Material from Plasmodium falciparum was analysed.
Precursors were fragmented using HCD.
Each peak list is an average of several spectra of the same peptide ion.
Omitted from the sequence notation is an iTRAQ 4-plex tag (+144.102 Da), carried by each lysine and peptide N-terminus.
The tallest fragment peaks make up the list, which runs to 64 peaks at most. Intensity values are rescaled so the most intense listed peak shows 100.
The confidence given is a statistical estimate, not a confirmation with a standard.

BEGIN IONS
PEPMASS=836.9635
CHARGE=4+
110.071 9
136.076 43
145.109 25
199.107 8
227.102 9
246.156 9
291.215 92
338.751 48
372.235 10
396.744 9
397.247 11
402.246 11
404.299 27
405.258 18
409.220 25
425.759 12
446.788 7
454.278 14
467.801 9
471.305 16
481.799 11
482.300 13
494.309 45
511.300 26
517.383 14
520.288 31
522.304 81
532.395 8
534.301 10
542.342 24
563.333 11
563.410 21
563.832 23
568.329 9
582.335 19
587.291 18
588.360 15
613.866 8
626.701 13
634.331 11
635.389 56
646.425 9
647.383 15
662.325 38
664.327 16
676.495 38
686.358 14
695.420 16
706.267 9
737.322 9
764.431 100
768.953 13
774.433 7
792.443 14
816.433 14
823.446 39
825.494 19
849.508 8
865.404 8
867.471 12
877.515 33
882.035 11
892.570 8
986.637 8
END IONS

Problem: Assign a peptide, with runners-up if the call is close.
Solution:
1. TYILELPTYNDDIIKENETDLKK: confident, 99%

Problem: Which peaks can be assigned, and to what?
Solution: immonium Y at 136.076, cleaved tag at 145.109, int(PT) at 199.107, b1 at 246.156, y1 at 291.215, y3²⁺ at 338.751, int(KE) at 402.246, b2 at 409.220, y5²⁺ at 446.788, a3 at 494.309, b3 at 522.304, y2 at 563.410, y7²⁺ at 568.329, y11³⁺ at 588.360, y12³⁺ at 626.701, b4 at 635.389, y3 at 676.495, int(PTYNDD) at 706.267, b5 at 764.431, y9²⁺ at 768.953, y17³⁺ at 823.446, y10²⁺ at 825.494, a6 at 849.508, b6 at 877.515, y11²⁺ at 882.035, y5 at 892.570

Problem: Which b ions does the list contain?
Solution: b1, b2, b3, b4, b5 and b6.

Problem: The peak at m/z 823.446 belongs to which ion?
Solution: m/z 823.446 = y17³⁺; the last 17 residues (PTYNDDIIKENETDLKK), charge 3+.